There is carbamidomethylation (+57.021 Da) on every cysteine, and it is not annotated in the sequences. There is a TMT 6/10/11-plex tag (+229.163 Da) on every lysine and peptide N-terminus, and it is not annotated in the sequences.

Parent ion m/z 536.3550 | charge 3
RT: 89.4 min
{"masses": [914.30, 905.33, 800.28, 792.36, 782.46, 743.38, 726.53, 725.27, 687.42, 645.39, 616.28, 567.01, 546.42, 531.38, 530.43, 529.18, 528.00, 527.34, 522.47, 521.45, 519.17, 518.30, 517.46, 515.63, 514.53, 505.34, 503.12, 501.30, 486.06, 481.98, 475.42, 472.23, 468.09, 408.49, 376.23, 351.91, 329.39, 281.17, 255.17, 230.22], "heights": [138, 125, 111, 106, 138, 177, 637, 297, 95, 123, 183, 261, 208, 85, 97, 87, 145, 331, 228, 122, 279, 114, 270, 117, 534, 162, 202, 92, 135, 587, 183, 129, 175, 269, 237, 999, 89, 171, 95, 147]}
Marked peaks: b(2)(2+) = 351.91; b(4)(2+) = 481.98; b(3)(2+) = 408.49; b(6)(2+) = 567.01; y(1) = 376.23; b(5)-H2O(2+) = 522.47; y(3) = 546.42; b(7)(2+) = 616.28; y(2) = 475.42; y(4) = 645.39; y(5) = 792.36; p-H2O(3+) = 530.43
ID: KDIFVAVK (99%)
Formula: C68[13C]12H134N13[15N]3O17
Calculated monoisotopic mass: 1606.0426 Da
Precursor error: +0.3 ppm
Explained intensity: 40%
Source protein: Beta-1,3-glucosyltransferase (B3GLCT, Q6Y288)
Residues: 267-274
Observed mass: 1606.043 Da
Order taken from the database: K1-D2

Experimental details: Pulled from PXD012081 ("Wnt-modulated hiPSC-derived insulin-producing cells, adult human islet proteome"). Sampled organism(s): Homo sapiens. Conditions of this sample: run type: fraction series; material: hiPSC-derived pancreatic endocrine cells and adult pancreatic islets (mixed in TMT pool); extract: basic pH reversed-phase peptide fraction. Proteolytic enzyme: trypsin. Spectra were recorded on Orbitrap Fusion using CID fragmentation. MS2 resolution: low (0.5 m/z tolerance).